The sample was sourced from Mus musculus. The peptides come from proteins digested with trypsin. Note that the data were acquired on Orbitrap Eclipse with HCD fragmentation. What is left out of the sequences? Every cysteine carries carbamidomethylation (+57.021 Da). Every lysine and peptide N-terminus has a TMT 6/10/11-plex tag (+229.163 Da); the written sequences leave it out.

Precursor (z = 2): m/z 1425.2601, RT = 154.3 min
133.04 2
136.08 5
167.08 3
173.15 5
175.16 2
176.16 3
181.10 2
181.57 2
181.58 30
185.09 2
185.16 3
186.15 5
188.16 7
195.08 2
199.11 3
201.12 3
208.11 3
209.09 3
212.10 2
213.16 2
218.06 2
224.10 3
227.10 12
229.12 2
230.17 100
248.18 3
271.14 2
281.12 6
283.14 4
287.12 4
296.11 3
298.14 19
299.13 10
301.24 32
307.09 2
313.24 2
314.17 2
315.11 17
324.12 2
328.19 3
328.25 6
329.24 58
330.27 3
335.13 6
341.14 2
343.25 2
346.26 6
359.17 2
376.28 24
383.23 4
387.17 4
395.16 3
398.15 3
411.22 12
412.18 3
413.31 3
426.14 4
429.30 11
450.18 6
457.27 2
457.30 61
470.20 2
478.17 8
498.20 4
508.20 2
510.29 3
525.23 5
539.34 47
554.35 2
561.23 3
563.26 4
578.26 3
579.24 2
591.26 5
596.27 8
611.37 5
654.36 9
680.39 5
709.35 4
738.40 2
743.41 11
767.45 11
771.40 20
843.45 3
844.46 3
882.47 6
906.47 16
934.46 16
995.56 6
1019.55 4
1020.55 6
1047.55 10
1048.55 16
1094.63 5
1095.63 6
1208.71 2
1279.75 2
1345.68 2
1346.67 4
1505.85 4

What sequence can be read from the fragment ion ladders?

The precursor ion (m/z 1425.2601, charge 2+) has a neutral mass of 2848.506 Da.

Start at 19.018 (water plus a proton) and follow the y series from the C-terminus:
y1 376.28: +357.26 = K(+229.16)
y2 539.34: +163.06 = Y
y3 654.36: +115.02 = D
y4 767.45: +113.09 = L/I
y5 882.47: +115.02 = D
y6 995.56: +113.09 = L/I
y7 1094.63: +99.07 = V
Remainder from the last y ion to MH+: 1754.88 = a stretch of undetermined residues

Here is the b series, read from the N-terminus and starting from a proton (1.007):
b1 329.24: +328.23 = V with the terminal +229.16
b2 457.30: +128.06 = Q
b3 554.35: +97.05 = P
b4 611.37: +57.02 = G
b5 771.40: +160.03 = C(+57.02)
b6 934.46: +163.06 = Y
b7 1047.55: +113.09 = L/I
b 1345.68: +298.13 = a stretch of undetermined residues

Given the precursor mass, the b ion at 1345.68 and the y ion at 1094.63 break bonds that are 410.21 apart: a stretch of undetermined residues

Result: VQPGCYL<gap 298.13><gap 410.21>VLDLDYK, incomplete where a mass is shown. Mass does not tell L from I, so L stands for either.

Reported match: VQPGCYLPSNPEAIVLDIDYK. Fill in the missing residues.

PSN accounts for the 298.13 gap (calc. 298.128).
PEAI accounts for the 410.21 gap (calc. 410.217).
The peptide's calculated mass is 2848.509 Da.

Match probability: 99%
Ions assigned:
376.28,y(1)
539.34,y(2)
654.36,y(3)
767.45,y(4)
882.47,y(5)
995.56,y(6)
1094.63,y(7)
329.24,b(1)
457.30,b(2)
554.35,b(3)
611.37,b(4)
771.40,b(5)
934.46,b(6)
1047.55,b(7)
1345.68,b(10)
844.46,y(13)-H2O²⁺
301.24,a(1)
429.30,a(2)
743.41,a(5)
906.47,a(6)
1019.55,a(7)
167.08,PS-H2O internal
185.09,PS internal
185.16,IV-CO internal
199.11,PE-CO internal
201.12,LD-CO internal
209.09,PE-H2O internal
212.10,NP internal
213.16,IV internal
218.06,GC internal
227.10,PE internal
229.12,LD internal
281.12,PSN-H2O internal
283.14,QPG internal
298.14,PEA internal
299.13,PSN internal
314.17,EAI internal
315.11,PGC internal
328.19,VLD internal
341.14,NPE internal
411.22,PEAI internal
412.18,NPEA internal
478.17,PGCY internal
510.29,PEAIV internal
525.23,PSNPE internal
591.26,PGCYL internal
596.27,PSNPEA internal
133.04,imm C(cam)
136.08,imm Y
230.17,cleaved tag